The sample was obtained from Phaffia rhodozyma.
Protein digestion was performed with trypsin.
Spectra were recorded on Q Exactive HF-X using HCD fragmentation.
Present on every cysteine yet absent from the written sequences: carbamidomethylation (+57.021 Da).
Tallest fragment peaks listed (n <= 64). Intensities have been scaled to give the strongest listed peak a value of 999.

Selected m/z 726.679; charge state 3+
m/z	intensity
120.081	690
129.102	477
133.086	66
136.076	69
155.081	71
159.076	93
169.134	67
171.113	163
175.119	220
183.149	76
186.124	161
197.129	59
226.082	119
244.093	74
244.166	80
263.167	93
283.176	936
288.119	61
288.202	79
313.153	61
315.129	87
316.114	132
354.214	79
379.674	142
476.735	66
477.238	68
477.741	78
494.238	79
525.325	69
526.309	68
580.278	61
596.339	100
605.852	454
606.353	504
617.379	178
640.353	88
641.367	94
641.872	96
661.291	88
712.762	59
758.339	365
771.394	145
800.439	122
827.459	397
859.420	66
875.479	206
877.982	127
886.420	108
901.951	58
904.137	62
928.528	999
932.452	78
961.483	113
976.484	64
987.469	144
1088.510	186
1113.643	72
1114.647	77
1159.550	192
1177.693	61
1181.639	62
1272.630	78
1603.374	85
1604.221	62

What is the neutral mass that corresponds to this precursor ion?
From (m/z − 1.00728) × 3 we get 2177.015 Da.

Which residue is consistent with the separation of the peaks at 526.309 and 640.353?
Observed 114.044, residue mass 114.043, matched to asparagine (N).

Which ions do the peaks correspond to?
120.081  imm(F)
175.119  y1+
226.082  b2-H2O+
244.093  b2+
288.202  y2+
315.129  b3+
494.238  y8++
526.309  y4+
580.278  y10++
640.353  y5+
771.394  y6+
886.420  y7+
932.452  y15++
987.469  y8+
1088.510  y9+
1159.550  y10+
1272.630  y11+

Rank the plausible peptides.
[Acetyl]-SNAFDSK[GG]LATTDMNTHLR, probability 0.99

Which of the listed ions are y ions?
y1, y2, y4, y5, y6, y7, y8, y9, y10, y11 and y15.

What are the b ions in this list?
b2 and b3.

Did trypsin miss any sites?
No missed cleavages.

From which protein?
Stomatin family protein (A0A0F7SGR3), residues 2 to 19.